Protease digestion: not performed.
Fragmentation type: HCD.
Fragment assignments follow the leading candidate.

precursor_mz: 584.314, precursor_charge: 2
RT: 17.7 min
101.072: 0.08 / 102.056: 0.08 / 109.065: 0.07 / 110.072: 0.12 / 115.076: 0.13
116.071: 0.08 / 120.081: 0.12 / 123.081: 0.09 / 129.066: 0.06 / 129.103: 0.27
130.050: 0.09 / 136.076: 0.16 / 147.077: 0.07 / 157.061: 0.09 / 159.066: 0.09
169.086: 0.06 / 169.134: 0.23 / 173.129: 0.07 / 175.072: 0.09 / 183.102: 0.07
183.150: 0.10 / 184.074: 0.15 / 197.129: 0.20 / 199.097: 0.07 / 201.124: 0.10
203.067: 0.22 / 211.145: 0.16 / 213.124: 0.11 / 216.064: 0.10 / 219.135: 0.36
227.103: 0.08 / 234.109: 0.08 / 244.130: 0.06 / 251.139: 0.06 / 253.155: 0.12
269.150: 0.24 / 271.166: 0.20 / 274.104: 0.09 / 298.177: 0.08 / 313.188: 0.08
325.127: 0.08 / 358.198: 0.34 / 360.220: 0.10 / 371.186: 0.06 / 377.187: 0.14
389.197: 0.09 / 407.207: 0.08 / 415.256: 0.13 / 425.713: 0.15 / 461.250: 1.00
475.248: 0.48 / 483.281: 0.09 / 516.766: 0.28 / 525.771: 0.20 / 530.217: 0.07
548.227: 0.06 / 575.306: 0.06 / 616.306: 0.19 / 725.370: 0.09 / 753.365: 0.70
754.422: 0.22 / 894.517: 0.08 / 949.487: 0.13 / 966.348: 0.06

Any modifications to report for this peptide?
No modifications to list.

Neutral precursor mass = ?
Multiplying (m/z − 1.00728) by 2 gives a neutral mass of 1166.613 Da.

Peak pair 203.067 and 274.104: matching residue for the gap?
The step is 71.037; alanine (A) has residue mass 71.037 and matches it.

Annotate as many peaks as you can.
  219.14 y2 +TV
  415.26 y4 +PV
  894.52 y8
  483.28 y9²⁺ +A
  203.07 b2 +SD
  274.10 b3 +A
  616.31 b6 +SVR
  753.37 b7 +H
  377.19 b7²⁺
  425.71 b8²⁺ +P
  949.49 b9 +V
  475.25 b9²⁺
  525.77 b10²⁺ +T
  201.12 y2-H2O
  516.77 b10-H2O²⁺
  175.07 a2
  725.37 a7
  575.31 p-H2O²⁺
  298.18 internal PVT
  110.07 immonium H

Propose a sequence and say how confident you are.
SDASVRHPVTV - 99%

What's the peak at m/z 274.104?
The ion at m/z 274.104 is b3, corresponding to the first 3 residues (SDA), charge 1+.

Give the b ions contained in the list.
b2, b3, b6, b7, b8, b9 and b10.

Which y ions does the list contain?
y2, y4, y8 and y9.

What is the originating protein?
Versican core protein (Vcan, Q62059), residues 300 to 310.